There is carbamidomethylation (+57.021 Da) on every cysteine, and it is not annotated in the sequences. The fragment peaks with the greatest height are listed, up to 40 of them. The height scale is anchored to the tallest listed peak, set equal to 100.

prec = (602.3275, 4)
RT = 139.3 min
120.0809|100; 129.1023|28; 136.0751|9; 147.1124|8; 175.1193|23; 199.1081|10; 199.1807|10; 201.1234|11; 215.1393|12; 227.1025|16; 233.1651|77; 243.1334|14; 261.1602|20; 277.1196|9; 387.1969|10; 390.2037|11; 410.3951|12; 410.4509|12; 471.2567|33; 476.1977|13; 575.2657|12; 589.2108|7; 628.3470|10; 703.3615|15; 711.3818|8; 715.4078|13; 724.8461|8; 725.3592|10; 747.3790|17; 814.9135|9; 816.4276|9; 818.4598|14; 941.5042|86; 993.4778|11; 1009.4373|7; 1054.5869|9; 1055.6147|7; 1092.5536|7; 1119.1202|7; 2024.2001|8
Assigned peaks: 120.0809 is immonium F | 175.1193 is y1 | 199.1081 is internal PE-CO | 201.1234 is internal IS | 215.1393 is internal LE-CO | 227.1025 is internal PE | 233.1651 is a2 | 243.1334 is internal LE | 261.1602 is b2 | 277.1196 is internal EF | 387.1969 is y3 | 390.2037 is b3 | 471.2567 is y8++ | 476.1977 is internal PFCA | 575.2657 is internal PFCAV | 715.4078 is y6 | 814.9135 is y14++ | 941.5042 is y8 | 1054.5869 is y9
Peptide candidates:
#1 FLEFIKPFCAVLPEISKPDR - 90%
Mods: only the fixed ones | Formula: C114H176N26O29S | Calculated mass: 2405.2817 Da | Precursor mass error: -0.3 ppm | Bond coverage: 8 of 19 | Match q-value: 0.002

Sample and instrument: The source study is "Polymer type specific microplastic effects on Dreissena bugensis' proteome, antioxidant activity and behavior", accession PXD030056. Species: Dreissena rostriformis bugensis. Recorded for this sample: material: digestive gland. Protease for the digest: trypsin. The spectra were recorded on Q Exactive HF-X.